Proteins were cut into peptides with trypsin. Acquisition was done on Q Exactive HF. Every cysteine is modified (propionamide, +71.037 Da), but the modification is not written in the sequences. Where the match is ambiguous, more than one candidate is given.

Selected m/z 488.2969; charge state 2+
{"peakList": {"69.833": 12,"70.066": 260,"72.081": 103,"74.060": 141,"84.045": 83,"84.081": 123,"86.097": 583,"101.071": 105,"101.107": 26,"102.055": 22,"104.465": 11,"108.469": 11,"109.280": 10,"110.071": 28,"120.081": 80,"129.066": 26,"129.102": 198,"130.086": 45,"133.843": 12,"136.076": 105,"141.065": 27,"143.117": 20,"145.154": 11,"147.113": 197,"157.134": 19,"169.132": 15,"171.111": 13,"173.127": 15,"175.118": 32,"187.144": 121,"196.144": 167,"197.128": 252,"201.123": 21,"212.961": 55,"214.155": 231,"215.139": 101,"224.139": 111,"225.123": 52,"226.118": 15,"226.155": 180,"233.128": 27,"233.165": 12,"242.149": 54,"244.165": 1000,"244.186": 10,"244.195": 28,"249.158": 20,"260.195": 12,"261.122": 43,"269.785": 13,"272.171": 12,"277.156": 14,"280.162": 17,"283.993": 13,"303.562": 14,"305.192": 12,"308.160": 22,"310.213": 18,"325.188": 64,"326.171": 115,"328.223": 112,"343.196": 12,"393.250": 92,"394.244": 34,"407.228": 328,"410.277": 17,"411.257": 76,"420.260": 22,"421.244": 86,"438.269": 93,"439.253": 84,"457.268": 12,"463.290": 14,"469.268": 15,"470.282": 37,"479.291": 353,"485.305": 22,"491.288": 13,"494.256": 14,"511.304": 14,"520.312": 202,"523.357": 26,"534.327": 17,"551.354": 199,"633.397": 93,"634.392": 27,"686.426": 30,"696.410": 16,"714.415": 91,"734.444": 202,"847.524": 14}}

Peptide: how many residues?
The peptide is 8 residues long.

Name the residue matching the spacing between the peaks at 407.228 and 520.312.
The residue matching the gap of 113.084 is leucine or isoleucine (L/I), residue mass 113.084.

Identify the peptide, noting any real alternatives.
QLTLLYPK - almost certain

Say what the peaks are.
244.165 = y2, 86.097 = immonium L/I, 479.291 = precursor-H2O²⁺, 407.228 = y3, 70.066 = immonium P, 197.128 = internal-LT-H2O, 214.155 = a2, 520.312 = y4, 734.444 = y6, 551.354 = b5-H2O, 129.102 = y1-H2O, 147.113 = y1, 226.155 = y2-H2O, 74.060 = immonium T, 84.081 = immonium K-NH3, 187.144 = internal-LT-CO, 326.171 = b3-NH3, 328.223 = internal-LTL, 224.139 = b2-H2O, 136.076 = immonium Y, 101.071 = a1, 215.139 = internal-LT, 633.397 = y5, 438.269 = b4-H2O, 714.415 = b6-H2O, 439.253 = b4-NH3, 84.045 = immonium Q-NH3, 325.188 = b3-H2O, 242.149 = b2, 225.123 = b2-NH3, 130.086 = y1-NH3, 261.122 = internal-YP, 233.128 = internal-YP-CO, 101.107 = immonium K, 249.158 = internal-LY-CO, 310.213 = internal-LTL-H2O, 847.524 = y7, 277.156 = internal-LY, 491.288 = internal-TLLY, 343.196 = b3

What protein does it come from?
Serine--tRNA ligase, mitochondrial (SARS2, Q9N0F3), residues 148 to 155.

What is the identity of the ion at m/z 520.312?
m/z: 520.312 | Ion: y4 | Description: the last 4 residues (LYPK), charge 1+

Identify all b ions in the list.
b2 and b3.

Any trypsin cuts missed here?
Zero missed sites.